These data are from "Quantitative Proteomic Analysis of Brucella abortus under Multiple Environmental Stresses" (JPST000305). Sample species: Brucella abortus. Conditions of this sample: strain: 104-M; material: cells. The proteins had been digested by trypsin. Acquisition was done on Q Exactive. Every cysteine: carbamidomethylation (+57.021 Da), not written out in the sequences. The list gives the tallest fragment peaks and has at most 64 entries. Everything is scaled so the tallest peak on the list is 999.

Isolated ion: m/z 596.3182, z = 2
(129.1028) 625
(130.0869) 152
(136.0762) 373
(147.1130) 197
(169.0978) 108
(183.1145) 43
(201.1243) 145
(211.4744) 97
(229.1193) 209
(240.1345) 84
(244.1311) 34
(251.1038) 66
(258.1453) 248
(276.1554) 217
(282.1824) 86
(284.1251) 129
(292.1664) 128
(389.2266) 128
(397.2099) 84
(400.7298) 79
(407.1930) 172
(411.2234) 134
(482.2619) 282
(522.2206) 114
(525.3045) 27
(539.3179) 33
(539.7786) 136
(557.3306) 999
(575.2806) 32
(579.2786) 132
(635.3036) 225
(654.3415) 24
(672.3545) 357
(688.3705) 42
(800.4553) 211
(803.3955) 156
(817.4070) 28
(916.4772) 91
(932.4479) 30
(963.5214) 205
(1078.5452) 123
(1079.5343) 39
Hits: {"IDYKDPAIEK": "99%"}
Modified residues: none
Cleavages seen: 8 of 9
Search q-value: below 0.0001
Source protein: Parvulin-like PPIase (BruAb1_1919, Q57AV6)
Observed mass: 1190.622 Da
Residues the ladder does not order: P6-A7
Annotation:
129.1028  y1-H2O
130.0869  y1-NH3
136.0762  imm. Y
147.1130  y1
169.0978  internal-PA
201.1243  a2
229.1193  b2
244.1311  internal-KD
258.1453  y2-H2O
276.1554  y2
282.1824  internal-PAI
284.1251  internal-DPA
292.1664  internal-YK
397.2099  internal-DPAI
400.7298  y7²⁺
407.1930  internal-DYK
411.2234  internal-PAIE
482.2619  y8²⁺
522.2206  internal-DYKD
539.3179  y5-H2O
539.7786  y9²⁺
557.3306  y5
635.3036  b5
654.3415  y6-H2O
672.3545  y6
800.4553  y7
803.3955  b7
916.4772  b8
963.5214  y8
1078.5452  y9